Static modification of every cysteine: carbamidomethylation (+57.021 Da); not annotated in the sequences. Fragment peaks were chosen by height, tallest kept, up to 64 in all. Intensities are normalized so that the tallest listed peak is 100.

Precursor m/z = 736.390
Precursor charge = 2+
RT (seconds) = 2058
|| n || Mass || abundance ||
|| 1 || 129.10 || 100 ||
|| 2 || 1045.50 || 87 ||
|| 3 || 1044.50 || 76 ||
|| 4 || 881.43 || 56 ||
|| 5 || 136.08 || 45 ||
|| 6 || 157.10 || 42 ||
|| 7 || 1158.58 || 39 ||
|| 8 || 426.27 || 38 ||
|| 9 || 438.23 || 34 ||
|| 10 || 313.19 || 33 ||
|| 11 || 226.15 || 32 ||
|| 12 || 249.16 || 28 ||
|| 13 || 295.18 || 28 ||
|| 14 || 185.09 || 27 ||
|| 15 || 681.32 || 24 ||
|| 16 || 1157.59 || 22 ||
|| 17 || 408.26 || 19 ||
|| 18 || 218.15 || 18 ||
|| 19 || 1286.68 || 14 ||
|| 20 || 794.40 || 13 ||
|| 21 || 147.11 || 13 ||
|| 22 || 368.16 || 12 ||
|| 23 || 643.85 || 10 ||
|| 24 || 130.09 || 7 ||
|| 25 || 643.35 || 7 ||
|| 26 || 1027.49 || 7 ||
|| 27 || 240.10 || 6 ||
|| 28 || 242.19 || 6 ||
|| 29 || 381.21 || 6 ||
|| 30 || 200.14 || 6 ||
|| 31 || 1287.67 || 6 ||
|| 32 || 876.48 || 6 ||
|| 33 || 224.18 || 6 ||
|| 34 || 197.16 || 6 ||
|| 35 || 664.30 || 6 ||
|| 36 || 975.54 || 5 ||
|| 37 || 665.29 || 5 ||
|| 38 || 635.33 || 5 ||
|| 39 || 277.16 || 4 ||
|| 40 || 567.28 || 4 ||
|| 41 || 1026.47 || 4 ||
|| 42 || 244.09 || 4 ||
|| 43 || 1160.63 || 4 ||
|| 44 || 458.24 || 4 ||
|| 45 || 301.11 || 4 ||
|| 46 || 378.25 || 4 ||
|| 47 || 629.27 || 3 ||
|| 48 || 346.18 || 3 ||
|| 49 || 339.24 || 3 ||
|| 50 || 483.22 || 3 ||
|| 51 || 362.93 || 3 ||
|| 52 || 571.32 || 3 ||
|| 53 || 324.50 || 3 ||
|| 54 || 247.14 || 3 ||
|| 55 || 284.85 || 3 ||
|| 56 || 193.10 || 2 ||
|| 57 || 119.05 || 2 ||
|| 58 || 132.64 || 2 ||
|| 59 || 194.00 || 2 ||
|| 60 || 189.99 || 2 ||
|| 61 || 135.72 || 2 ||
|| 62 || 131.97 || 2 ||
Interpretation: KGKIYSLNEGYAK selected as M+1
ID confidence: probable
Chemical formula: C67H107N17O20
Calculated monoisotopic mass: 1469.7878 Da
Bond coverage: 11 of 12
Protein: Fructose-1,6-bisphosphatase isozyme 2 (FBP2, O00757)
Position in protein: 206-218
Protein's organism: Homo sapiens
Residues whose order the peaks leave open: K1-G2
Peak identities: 147.11 -> y1+, 218.15 -> y2+, 381.21 -> y3+, 438.23 -> y4+, 567.28 -> y5+, 681.32 -> y6+, 794.40 -> y7+, 881.43 -> y8+, 1044.50 -> y9+, 1157.59 -> y10+, 643.35 -> y11++, 129.10 -> y1-H2O+, 130.09 -> y1-NH3+, 200.14 -> y2-H2O+, 664.30 -> y6-NH3+, 301.11 -> NEG internal, 136.08 -> Y immonium, 643.85 -> y11++ iso1, 1045.50 -> y9+ iso1, 1158.58 -> y10+ iso1

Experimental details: The sample was obtained from Homo sapiens. Protease: trypsin. Fragmentation | HCD.